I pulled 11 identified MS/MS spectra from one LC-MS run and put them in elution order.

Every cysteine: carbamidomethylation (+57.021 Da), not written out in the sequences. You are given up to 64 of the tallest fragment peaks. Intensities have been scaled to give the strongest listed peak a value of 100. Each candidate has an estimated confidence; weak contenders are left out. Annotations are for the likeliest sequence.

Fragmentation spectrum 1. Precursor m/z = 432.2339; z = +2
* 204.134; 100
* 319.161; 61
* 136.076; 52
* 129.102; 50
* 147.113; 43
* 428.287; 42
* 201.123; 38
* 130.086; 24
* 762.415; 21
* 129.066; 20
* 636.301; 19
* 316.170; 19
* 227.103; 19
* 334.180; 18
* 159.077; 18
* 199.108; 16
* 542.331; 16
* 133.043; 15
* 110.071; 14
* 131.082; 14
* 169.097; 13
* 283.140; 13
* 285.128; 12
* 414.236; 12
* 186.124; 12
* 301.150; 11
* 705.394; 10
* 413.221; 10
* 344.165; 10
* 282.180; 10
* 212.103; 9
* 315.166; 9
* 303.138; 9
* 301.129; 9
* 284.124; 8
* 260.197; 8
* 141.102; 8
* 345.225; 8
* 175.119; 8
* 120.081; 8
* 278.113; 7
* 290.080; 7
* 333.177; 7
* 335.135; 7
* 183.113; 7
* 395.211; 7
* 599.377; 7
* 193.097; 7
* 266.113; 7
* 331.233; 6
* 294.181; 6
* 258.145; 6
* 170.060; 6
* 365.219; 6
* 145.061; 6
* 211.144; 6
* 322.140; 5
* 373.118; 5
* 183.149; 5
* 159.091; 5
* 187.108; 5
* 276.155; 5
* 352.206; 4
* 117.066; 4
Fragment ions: 147.113 y1 | 260.197 y2 | 331.233 y3 | 428.287 y4 | 542.331 y5 | 705.394 y6 | 762.415 y7 | 159.077 b2 | 322.140 b3 | 129.102 y1-H2O | 130.086 y1-NH3 | 131.082 a2 | 282.180 internal PAL | 283.140 internal NPA | 335.135 internal GYN | 136.076 imm. Y
ID: TGYNPALK (99%)
Elemental formula: C39H62N10O12
Calculated mass: 862.4549 Da
Precursor error: -1.9 ppm

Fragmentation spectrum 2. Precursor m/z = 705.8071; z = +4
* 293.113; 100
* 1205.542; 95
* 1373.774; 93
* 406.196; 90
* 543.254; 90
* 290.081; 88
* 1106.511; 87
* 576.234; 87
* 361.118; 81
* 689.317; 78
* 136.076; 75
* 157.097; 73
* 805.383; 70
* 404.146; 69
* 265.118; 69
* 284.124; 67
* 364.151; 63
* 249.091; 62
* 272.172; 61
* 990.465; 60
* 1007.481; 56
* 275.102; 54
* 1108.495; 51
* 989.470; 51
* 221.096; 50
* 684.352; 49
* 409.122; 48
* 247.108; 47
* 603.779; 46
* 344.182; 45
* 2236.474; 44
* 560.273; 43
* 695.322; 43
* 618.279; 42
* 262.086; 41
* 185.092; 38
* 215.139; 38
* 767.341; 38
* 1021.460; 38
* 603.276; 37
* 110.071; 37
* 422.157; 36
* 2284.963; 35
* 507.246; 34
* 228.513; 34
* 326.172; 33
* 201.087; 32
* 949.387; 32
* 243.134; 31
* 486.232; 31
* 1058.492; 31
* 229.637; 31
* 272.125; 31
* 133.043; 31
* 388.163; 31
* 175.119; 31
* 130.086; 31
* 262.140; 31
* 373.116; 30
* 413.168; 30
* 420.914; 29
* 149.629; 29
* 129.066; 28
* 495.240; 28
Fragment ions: 262.140 y2 | 406.196 y4 | 543.254 y5 | 805.383 y7 | 1021.460 y9 | 1108.495 y10 | 1205.542 y11 | 603.276 y11(2+) | 1106.511 y21(2+) | 603.779 y23(4+) | 249.091 b2 | 409.122 b3 | 130.086 y1-NH3 | 695.322 y13-H2O(2+) | 185.092 b2-CH4SO | 221.096 a2 | 272.125 internal PSS | 361.118 internal CEA | 388.163 internal YHS | 110.071 imm. H | 133.043 imm. C(cam) | 136.076 imm. Y
ID: M[Oxidation]TCEAPPSVEHGTTTPSSEVYHSGDK (90%)
Elemental formula: C116H178N32O46S2
Calculated mass: 2819.2014 Da
Precursor error: -0.8 ppm

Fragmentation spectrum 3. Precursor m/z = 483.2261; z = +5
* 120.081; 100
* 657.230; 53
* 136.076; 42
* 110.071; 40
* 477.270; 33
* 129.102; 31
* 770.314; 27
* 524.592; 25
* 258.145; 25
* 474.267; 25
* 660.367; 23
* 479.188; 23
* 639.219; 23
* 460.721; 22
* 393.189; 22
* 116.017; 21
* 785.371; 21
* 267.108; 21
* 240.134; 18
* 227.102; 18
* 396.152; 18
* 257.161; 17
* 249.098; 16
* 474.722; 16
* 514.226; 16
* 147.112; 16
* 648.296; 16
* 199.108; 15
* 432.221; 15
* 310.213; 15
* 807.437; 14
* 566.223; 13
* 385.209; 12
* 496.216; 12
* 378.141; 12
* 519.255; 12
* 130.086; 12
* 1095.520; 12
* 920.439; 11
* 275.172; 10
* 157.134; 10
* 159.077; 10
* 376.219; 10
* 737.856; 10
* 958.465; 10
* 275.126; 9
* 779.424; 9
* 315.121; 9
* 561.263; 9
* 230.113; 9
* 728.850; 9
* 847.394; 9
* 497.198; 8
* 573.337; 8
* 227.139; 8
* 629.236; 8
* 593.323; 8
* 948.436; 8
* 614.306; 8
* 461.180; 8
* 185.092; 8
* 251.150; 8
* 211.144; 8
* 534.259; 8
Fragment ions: 147.112 y1 | 275.172 y2 | 376.219 y3 | 477.270 y4 | 958.465 y8 | 1095.520 y9 | 737.856 y12(2+) | 524.592 y13(3+) | 267.108 b2 | 396.152 b3 | 497.198 b4 | 657.230 b5 | 770.314 b6 | 129.102 y1-H2O | 130.086 y1-NH3 | 257.161 y2-H2O | 258.145 y2-NH3 | 728.850 y12-H2O(2+) | 249.098 b2-H2O | 378.141 b3-H2O | 479.188 b4-H2O | 639.219 b5-H2O | 629.236 a5 | 199.108 internal PE-CO | 227.102 internal PE | 230.113 internal TQ | 251.150 internal LH | 275.126 internal HH | 614.306 internal PELHH | 110.071 imm. H | 120.081 imm. F | 136.076 imm. Y
ID: EHETCLAPELHHGNYFTTQK (99%)
Elemental formula: C105H154N30O34S
Calculated mass: 2411.0964 Da
Precursor error: -1.0 ppm

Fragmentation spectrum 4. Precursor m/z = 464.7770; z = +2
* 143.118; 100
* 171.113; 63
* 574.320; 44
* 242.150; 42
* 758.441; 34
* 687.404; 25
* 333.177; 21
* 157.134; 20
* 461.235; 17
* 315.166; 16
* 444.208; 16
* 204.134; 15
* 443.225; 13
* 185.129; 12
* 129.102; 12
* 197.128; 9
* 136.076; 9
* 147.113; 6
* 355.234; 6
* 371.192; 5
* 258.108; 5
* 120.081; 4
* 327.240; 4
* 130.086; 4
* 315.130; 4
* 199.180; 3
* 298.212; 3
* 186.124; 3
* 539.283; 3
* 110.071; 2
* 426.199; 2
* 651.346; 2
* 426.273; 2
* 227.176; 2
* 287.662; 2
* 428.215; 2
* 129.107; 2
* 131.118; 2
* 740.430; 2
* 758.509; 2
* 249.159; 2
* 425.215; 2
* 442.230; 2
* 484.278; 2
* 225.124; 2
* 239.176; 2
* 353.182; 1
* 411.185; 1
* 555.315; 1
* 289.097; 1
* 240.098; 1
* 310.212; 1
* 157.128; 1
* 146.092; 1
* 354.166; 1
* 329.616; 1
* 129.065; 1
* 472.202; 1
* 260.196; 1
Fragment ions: 147.113 y1 | 204.134 y2 | 333.177 y3 | 461.235 y4 | 574.320 y5 | 287.662 y5(2+) | 687.404 y6 | 758.441 y7 | 171.113 b2 | 242.150 b3 | 355.234 b4 | 129.102 y1-H2O | 130.086 y1-NH3 | 186.124 y2-H2O | 315.166 y3-H2O | 443.225 y4-H2O | 444.208 y4-NH3 | 740.430 y7-H2O | 143.118 a2 | 327.240 a4 | 157.134 internal LA-CO | 185.129 internal LA | 199.180 internal LL-CO | 227.176 internal LL | 240.098 internal QE-H2O | 258.108 internal QE | 298.212 internal LAL | 315.130 internal QEG | 353.182 internal LQE-H2O | 371.192 internal LQE | 426.273 internal ALLQ | 428.215 internal LQEG | 484.278 internal LLQE
ID: GLALLQEGK (99%)
Elemental formula: C41H73N11O13
Calculated mass: 927.5389 Da
Precursor error: +0.6 ppm

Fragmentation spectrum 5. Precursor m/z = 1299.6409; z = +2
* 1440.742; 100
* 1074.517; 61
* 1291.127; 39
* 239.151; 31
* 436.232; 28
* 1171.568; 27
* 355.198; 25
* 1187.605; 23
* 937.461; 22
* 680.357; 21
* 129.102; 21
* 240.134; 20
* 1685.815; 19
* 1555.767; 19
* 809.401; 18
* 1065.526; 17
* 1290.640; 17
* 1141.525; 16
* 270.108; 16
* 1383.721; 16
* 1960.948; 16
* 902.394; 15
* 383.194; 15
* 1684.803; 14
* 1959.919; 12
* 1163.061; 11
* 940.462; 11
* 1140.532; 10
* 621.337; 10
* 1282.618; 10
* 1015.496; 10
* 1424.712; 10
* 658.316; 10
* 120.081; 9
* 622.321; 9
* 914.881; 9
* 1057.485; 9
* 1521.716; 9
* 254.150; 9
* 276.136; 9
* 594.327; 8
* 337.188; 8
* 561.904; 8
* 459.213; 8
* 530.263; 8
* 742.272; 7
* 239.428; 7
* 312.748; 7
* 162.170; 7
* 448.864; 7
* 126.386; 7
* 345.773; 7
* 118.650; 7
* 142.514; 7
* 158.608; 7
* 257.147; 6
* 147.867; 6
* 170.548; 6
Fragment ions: 436.232 y4 | 680.357 y6 | 809.401 y7 | 937.461 y8 | 1074.517 y9 | 1187.605 y10 | 1383.721 y12 | 1440.742 y13 | 1555.767 y14 | 1684.803 y15 | 1065.526 y19(2+) | 1171.568 y21(2+) | 1057.485 y9-NH3 | 1163.061 y21-NH3(2+) | 239.151 b2-H2O | 240.134 b2-NH3 | 337.188 b3-NH3 | 621.337 b6-H2O | 622.321 b6-NH3 | 1140.532 b10-H2O | 1141.525 b10-NH3 | 1290.640 prec-H2O(2+) | 1291.127 prec-NH3(2+) | 254.150 internal GPV | 270.108 internal PDG | 276.136 internal FQ | 383.194 internal PDGI | 530.263 internal PDGIF | 658.316 internal PDGIFQ | 120.081 imm. F | 1685.815 y15 isotope
ID: QKPDGIFQEDGPVIHQEMIGGFR (99%)
Elemental formula: C115H176N32O35S
Calculated mass: 2597.2697 Da
Precursor error: -0.9 ppm

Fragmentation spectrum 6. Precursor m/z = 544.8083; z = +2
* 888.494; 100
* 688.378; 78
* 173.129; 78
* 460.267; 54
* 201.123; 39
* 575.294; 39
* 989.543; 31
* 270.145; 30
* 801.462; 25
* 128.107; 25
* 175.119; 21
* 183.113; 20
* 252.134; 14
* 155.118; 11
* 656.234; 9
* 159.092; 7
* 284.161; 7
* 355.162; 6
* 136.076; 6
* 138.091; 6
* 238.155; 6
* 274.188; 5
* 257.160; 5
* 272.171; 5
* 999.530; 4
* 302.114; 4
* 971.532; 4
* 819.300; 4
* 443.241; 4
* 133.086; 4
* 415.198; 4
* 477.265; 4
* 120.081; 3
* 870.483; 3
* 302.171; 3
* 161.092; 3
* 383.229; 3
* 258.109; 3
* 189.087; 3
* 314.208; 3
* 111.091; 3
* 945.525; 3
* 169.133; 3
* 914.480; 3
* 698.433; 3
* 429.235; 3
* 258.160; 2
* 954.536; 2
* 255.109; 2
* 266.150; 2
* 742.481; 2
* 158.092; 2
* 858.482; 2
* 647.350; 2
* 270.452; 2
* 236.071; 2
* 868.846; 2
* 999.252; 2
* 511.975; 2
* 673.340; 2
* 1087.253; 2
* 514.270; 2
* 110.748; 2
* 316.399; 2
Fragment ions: 175.119 y1 | 274.188 y2 | 460.267 y3 | 575.294 y4 | 688.378 y5 | 801.462 y6 | 888.494 y7 | 989.543 y8 | 201.123 b2 | 158.092 y1-NH3 | 257.160 y2-NH3 | 443.241 y3-NH3 | 870.483 y7-H2O | 971.532 y8-H2O | 183.113 b2-H2O | 270.145 b3-H2O | 383.229 b4-H2O | 173.129 a2 | 161.092 internal TS-CO | 189.087 internal TS | 284.161 internal TSI-H2O | 302.114 internal DW | 302.171 internal TSI | 314.208 internal SIL | 415.198 internal LDW | 429.235 internal SILD | 514.270 internal LDWV | 159.092 imm. W
ID: VTSILDWVR (99%)
Elemental formula: C50H81N13O14
Calculated mass: 1087.6026 Da
Precursor error: -0.5 ppm

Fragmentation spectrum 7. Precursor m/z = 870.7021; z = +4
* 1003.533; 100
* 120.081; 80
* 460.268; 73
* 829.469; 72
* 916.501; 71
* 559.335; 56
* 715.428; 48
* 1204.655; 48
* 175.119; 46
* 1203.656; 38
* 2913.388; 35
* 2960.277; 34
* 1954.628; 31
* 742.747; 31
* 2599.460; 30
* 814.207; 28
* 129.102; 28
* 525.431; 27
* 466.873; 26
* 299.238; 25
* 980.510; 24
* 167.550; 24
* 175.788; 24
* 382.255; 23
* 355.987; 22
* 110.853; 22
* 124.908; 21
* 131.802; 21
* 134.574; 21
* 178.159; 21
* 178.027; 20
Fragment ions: 175.119 y1 | 460.268 y3 | 559.335 y4 | 715.428 y6 | 829.469 y7 | 916.501 y8 | 1003.533 y9 | 1203.656 y11 | 120.081 imm. F | 1204.655 y11 isotope
ID: ESGPSLVKPSQTLSLTCTVSGFSLSSNGVVWVR (90%)
Elemental formula: C152H247N41O50S
Calculated mass: 3478.7766 Da
Precursor error: +0.8 ppm

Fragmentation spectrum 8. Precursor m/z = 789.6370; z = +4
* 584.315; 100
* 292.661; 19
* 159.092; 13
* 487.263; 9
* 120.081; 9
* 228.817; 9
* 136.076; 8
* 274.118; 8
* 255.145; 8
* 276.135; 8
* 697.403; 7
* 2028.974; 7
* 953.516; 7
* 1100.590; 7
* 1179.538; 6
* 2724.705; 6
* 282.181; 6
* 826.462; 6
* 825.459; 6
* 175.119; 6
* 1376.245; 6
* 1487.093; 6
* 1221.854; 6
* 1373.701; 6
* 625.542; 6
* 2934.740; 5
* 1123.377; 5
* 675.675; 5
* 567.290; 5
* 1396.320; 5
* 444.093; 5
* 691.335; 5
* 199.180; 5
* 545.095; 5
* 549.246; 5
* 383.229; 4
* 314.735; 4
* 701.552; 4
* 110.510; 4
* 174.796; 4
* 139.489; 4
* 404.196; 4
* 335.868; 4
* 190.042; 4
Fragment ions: 175.119 y1 | 487.263 y5 | 584.315 y6 | 292.661 y6(2+) | 697.403 y7 | 825.459 y8 | 953.516 y9 | 1100.590 y10 | 1373.701 y12 | 1179.538 b12 | 255.145 y2-NH3 | 567.290 y6-NH3 | 282.181 b3-H2O | 383.229 b4-H2O | 274.118 internal SW | 276.135 internal FQ | 404.196 internal FQQ | 549.246 internal SWFQ | 120.081 imm. F | 136.076 imm. Y | 159.092 imm. W | 826.462 y8 isotope
ID: VSITCSGSSSNVGLGNYVSWFQQIPGSAPR (90%)
Elemental formula: C137H211N39O45S
Calculated mass: 3154.5142 Da
Precursor error: +1.5 ppm

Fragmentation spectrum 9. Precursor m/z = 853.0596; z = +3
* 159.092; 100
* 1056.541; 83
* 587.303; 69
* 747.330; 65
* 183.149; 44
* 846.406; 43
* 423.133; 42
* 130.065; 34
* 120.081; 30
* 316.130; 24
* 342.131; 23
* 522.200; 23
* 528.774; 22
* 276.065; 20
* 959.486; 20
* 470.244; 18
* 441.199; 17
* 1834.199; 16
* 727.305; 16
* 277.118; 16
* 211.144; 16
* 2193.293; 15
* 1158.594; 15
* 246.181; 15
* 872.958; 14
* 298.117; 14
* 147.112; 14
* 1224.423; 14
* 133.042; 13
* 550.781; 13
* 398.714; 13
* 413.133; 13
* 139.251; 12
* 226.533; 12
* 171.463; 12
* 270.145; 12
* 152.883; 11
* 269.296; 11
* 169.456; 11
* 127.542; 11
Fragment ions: 147.112 y1 | 246.181 y2 | 587.303 y5 | 747.330 y6 | 846.406 y7 | 959.486 y8 | 1056.541 y9 | 528.774 y9(2+) | 270.145 b3-H2O | 183.149 internal PL-CO | 211.144 internal PL | 276.065 internal CD | 277.118 internal FE | 298.117 internal EW-H2O | 316.130 internal EW | 342.131 internal PDE | 423.133 internal CDF | 441.199 internal PDEV | 470.244 internal PLVC | 522.200 internal VCDF | 120.081 imm. F | 133.042 imm. C(cam) | 159.092 imm. W
ID: TSVCDFVFEWETPLVCPDEVK (90%)
Elemental formula: C115H169N25O37S2
Calculated mass: 2556.1553 Da
Precursor error: +0.7 ppm

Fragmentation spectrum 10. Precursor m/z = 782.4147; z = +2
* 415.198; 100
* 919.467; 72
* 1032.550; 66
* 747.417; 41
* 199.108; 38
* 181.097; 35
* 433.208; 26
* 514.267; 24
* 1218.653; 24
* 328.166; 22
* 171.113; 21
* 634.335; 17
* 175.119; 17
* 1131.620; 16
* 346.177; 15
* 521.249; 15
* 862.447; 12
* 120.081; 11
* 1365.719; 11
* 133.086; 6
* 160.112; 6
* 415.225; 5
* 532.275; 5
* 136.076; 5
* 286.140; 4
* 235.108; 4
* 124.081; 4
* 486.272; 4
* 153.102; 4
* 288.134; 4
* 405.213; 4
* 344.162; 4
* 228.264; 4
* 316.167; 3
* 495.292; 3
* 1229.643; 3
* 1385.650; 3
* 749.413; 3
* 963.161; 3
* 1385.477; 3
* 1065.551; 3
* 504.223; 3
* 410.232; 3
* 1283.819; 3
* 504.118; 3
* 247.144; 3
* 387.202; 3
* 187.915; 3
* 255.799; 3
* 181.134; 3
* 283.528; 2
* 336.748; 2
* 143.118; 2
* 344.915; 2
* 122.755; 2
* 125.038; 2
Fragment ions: 175.119 y1 | 919.467 y8 | 1032.550 y9 | 1131.620 y10 | 1218.653 y11 | 1365.719 y12 | 199.108 b2 | 346.177 b3 | 433.208 b4 | 532.275 b5 | 181.097 b2-H2O | 328.166 b3-H2O | 415.198 b4-H2O | 514.267 b5-H2O | 171.113 a2 | 405.213 a4 | 235.108 internal FS | 120.081 imm. F
ID: TPFSVIIEAVSNMR (90%)
Elemental formula: C69H114N18O21S
Calculated mass: 1562.8127 Da
Precursor error: +1.4 ppm

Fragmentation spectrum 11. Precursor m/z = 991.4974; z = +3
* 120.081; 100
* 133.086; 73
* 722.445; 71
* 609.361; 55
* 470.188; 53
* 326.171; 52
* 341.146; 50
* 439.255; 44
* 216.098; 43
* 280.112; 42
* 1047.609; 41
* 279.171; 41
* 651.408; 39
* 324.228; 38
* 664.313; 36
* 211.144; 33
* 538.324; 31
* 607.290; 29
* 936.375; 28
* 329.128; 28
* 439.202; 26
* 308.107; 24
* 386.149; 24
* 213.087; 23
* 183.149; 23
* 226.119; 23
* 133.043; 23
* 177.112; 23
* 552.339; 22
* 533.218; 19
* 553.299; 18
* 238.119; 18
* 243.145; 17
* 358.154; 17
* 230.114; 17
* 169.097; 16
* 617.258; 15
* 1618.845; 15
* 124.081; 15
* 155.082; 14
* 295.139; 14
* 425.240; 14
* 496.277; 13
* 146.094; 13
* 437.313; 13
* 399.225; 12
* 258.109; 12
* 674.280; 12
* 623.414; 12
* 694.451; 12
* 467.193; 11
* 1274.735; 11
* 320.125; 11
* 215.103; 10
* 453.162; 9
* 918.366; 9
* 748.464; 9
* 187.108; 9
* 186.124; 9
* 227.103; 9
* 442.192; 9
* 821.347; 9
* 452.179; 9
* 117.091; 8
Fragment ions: 279.171 y2 | 439.202 y3 | 607.290 y5 | 664.313 y6 | 211.144 b2 | 324.228 b3 | 437.313 b4 | 552.339 b5 | 651.408 b6 | 722.445 b7 | 1047.609 b10 | 1274.735 b13 | 183.149 a2 | 623.414 a6 | 694.451 a7 | 226.119 internal GAP | 320.125 internal GFD | 326.171 internal PLD | 329.128 internal PAC | 341.146 internal PDQ | 386.149 internal GPAC | 399.225 internal IDVA | 425.240 internal PLDV | 439.255 internal PIID | 467.193 internal FGFD | 470.188 internal PDQE | 538.324 internal PIIDV | 553.299 internal PLDVGA | 609.361 internal PIIDVA | 617.258 internal PDQEF | 674.280 internal PDQEFG | 120.081 imm. F | 133.043 imm. C(cam)
ID: LPIIDVAPLDVGAPDQEFGFDVGPACFL (90%)
Elemental formula: C138H206N30O41S
Calculated mass: 2971.4677 Da
Precursor error: +0.9 ppm

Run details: The proteins were cleaved with trypsin. These spectra were measured on Q Exactive.